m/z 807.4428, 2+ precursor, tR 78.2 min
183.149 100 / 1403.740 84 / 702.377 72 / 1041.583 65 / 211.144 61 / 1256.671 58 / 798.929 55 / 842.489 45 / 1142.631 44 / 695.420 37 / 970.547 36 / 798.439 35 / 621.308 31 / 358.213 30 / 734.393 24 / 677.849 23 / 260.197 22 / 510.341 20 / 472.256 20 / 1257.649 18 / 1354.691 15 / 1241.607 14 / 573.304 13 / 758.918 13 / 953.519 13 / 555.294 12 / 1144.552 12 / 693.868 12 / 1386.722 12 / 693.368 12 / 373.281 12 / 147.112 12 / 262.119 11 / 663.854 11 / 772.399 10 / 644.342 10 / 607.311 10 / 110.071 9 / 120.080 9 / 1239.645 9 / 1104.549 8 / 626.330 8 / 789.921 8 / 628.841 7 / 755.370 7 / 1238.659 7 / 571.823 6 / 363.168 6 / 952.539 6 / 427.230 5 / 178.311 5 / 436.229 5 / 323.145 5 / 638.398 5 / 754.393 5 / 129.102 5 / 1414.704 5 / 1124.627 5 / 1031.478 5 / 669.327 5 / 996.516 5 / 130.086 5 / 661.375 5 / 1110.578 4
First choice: PIFNTAQFGQHILK
Confidence: confident
Mods: none
Theoretical neutral mass: 1612.8726 Da
Intensity explained: 92%
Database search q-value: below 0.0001
Precursor neutral mass: 1612.871 Da
Order not fixed by the main ion series: none
Matched peaks: imm(H) at 110.071, imm(F) at 120.080, y1-H2O at 129.102, y1-NH3 at 130.086, y1 at 147.112, a2 at 183.149, b2 at 211.144, y2 at 260.197, internal-FN at 262.119, internal-GQH at 323.145, b3 at 358.213, internal-FNT at 363.168, y3 at 373.281, internal-GQHI at 436.229, b4 at 472.256, y4 at 510.341, b5-H2O at 555.294, y10++ at 571.823, b5 at 573.304, b11++ at 621.308, b6-H2O at 626.330, y11++ at 628.841, y5 at 638.398, b6 at 644.342, b12++ at 677.849, y12-H2O++ at 693.368, y12-NH3++ at 693.868, y6 at 695.420, y12++ at 702.377, b13++ at 734.393, b7-H2O at 754.393, b7-NH3 at 755.370, y13++ at 758.918, b7 at 772.399, p-H2O++ at 798.439, p-NH3++ at 798.929, y7 at 842.489, y8-NH3 at 953.519, y8 at 970.547, y9 at 1041.583, b10 at 1104.549, y10-H2O at 1124.627, y10 at 1142.631, y11-H2O at 1238.659, y11-NH3 at 1239.645, b11 at 1241.607, y11 at 1256.671, b12 at 1354.691, y12-NH3 at 1386.722, y12 at 1403.740

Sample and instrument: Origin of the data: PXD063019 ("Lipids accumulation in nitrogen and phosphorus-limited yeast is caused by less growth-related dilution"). Species listed for the study: Yarrowia lipolytica and Rhodotorula toruloides. Conditions of this sample: strain: IFO0880; material: cells; method: label-free data-dependent acquisition, Orbitrap Fusion Lumos. Cleaved with trypsin. Note that fragmentation was by HCD.